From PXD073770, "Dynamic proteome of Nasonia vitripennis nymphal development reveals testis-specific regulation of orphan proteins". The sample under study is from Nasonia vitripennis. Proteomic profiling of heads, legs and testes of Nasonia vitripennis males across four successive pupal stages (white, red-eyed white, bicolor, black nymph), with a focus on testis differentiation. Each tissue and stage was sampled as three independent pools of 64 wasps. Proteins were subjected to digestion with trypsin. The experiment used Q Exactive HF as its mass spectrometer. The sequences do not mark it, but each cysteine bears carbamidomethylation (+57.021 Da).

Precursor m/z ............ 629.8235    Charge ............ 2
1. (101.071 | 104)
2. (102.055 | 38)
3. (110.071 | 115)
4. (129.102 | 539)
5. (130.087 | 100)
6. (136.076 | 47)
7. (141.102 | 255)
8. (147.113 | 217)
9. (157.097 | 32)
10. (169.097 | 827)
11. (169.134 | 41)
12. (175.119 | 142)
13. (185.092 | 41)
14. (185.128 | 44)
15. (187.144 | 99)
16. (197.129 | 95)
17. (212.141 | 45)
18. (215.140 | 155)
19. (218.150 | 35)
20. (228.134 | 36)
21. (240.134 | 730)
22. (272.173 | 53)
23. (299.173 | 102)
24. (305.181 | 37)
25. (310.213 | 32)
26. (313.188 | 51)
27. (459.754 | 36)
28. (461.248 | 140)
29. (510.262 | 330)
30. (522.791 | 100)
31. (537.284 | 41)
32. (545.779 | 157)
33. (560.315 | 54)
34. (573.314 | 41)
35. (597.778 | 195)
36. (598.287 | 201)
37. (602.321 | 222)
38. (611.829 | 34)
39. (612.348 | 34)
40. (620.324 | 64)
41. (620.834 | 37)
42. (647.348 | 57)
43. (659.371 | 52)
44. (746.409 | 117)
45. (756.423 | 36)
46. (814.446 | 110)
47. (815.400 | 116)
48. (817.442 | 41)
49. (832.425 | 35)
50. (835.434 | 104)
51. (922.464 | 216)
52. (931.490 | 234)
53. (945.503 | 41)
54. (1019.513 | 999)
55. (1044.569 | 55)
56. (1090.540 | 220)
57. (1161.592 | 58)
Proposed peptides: {"PAAPSSTSVGAASR": "high, 99%"}
Elemental formula: C51H87N17O20
Bonds covered: 9 of 13
From protein: Protein transport protein Sec61 subunit beta (100113628, A0A7M7G1Q7)
Position in protein: 2-15
Taxon: Nasonia vitripennis
Assignments: 129.102 is internal VG-CO, 141.102 is a2, 157.097 is internal VG, 169.097 is b2, 175.119 is y1, 185.092 is internal PS, 212.141 is a3, 228.134 is internal VGA, 240.134 is b3, 299.173 is internal VGAA, 461.248 is y5, 510.262 is y11(2+), 545.779 is y12(2+), 560.315 is y6, 647.348 is y7, 835.434 is y9, 922.464 is y10, 1019.513 is y11, 1090.540 is y12, 1161.592 is y13